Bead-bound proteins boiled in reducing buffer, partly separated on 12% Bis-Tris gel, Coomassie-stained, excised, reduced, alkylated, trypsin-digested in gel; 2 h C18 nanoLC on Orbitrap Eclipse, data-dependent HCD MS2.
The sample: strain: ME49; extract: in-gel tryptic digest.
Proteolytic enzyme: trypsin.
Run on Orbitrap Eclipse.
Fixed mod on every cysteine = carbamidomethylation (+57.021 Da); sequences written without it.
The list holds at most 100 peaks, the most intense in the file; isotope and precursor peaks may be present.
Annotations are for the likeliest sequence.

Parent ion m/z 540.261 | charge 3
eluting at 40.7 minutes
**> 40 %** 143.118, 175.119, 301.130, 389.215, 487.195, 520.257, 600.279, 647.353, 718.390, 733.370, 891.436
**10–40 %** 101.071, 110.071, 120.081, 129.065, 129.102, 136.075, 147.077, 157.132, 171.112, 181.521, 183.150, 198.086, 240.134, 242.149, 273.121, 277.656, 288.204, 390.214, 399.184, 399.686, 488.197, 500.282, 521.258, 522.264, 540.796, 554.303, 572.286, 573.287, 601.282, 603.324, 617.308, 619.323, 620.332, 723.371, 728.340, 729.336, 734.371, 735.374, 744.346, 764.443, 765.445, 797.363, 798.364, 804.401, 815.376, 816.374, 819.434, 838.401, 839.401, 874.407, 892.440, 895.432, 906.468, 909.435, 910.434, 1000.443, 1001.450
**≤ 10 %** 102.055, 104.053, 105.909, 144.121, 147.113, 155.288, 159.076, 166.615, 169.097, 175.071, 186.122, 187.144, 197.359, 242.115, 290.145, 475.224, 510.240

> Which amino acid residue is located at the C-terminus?
R, arginine.

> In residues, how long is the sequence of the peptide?
Length: 14 residues.

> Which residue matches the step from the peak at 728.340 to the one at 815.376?
Gap 87.036: serine (S), residue mass 87.032.

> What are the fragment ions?
imm. Q	101.071
imm. E	102.055
imm. M	104.053
imm. H	110.071
imm. Y	136.075
int. SA	159.076
y(1)	175.119
int. IQ	242.149
y(2)-NH3	273.121
y(2)	290.145
b(2)	301.130
y(3)	389.215
y(3) iso1	390.214
b(7)-H2O 2+	399.184
b(4)	487.195
b(4) iso1	488.197
y(4)	520.257
y(4) iso1	521.258
y(4) iso2	522.264
a(5)	572.286
b(5)	600.279
b(5) iso1	601.282
y(5)	619.323
b(6)	728.340
y(6)	733.370
y(6) iso1	734.371
y(6) iso2	735.374
b(7)-H2O	797.363
b(7)-H2O iso1	798.364
y(7)	804.401
b(7)	815.376
b(7) iso1	816.374
y(8)-NH3	874.407
y(8)	891.436
y(8) iso1	892.440
b(9)	1000.443
b(9) iso1	1001.450

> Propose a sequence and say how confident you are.
HYGEIQSANVMVDR
Estimated probability: 99%
Other contenders: none

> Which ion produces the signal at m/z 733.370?
You are looking at y(6) at m/z 733.370, which corresponds to the last 6 residues (NVMVDR), charge 1+.

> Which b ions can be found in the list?
b2, b4, b5, b6, b7 and b9.